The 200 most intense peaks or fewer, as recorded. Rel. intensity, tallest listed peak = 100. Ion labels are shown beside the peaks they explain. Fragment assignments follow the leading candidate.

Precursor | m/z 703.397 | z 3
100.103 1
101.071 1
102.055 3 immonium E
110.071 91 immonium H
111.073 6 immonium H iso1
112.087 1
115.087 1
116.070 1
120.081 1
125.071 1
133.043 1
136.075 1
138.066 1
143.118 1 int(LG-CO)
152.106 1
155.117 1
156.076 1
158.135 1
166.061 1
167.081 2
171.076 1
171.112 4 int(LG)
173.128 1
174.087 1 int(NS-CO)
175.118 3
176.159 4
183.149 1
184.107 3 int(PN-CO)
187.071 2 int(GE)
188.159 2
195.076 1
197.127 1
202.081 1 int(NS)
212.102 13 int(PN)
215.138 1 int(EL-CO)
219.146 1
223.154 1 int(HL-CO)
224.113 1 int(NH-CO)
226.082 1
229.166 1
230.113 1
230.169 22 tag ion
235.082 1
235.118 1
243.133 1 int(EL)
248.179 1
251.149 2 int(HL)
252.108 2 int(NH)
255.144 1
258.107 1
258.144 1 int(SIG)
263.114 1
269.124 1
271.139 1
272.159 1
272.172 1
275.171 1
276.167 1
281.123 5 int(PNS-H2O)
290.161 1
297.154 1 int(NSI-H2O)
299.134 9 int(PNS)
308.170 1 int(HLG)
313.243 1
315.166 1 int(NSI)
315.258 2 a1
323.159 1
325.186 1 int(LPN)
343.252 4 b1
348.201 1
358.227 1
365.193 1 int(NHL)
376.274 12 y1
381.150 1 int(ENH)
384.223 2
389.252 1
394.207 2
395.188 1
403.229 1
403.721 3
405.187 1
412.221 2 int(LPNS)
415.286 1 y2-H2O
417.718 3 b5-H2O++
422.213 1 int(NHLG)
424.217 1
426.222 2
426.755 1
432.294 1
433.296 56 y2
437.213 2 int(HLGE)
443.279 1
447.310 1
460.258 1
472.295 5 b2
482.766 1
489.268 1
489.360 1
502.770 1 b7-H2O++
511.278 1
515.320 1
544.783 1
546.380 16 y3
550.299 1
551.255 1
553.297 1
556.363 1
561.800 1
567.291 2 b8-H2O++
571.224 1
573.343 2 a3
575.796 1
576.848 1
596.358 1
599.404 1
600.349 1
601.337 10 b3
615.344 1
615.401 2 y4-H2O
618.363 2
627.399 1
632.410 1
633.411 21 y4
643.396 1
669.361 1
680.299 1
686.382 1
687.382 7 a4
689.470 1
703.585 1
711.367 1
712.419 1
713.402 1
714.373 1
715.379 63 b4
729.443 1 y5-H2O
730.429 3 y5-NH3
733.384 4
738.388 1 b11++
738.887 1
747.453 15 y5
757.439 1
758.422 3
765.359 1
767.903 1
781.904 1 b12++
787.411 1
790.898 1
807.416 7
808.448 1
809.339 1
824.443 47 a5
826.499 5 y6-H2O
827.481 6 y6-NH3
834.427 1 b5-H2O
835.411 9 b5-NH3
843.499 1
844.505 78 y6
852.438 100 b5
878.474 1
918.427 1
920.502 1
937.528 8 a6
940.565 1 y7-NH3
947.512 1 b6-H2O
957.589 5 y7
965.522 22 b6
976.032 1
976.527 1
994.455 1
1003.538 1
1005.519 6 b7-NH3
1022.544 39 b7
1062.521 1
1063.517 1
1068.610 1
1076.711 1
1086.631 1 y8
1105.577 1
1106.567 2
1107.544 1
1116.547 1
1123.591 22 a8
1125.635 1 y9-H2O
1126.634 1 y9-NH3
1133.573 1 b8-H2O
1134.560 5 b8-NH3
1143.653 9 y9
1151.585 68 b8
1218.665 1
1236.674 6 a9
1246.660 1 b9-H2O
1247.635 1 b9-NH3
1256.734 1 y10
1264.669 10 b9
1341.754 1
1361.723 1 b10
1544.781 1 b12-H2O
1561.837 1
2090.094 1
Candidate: (tmt)-LEENHLGELPNSIGK(tmt) [very high]
PTMs: a TMT 6/10/11-plex tag on the N-terminus and a TMT 6/10/11-plex tag on K15; Chemical formula: C87[13C]8H156N22[15N]2O29; Matched intensity: 89%; Bond coverage: 14 of 14; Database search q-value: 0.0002; Protein: Disease resistance R13L4/SHOC-2-like LRR domain-containing protein (NEMVEDRAFT_v1g30743, A7RNR2); Residues: 262-276; Organism: Nematostella vectensis; Stretches of unproven order: none

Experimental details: Sample source (organism): Nematostella vectensis. Proteolytic enzyme: trypsin. The spectra were recorded on Q Exactive.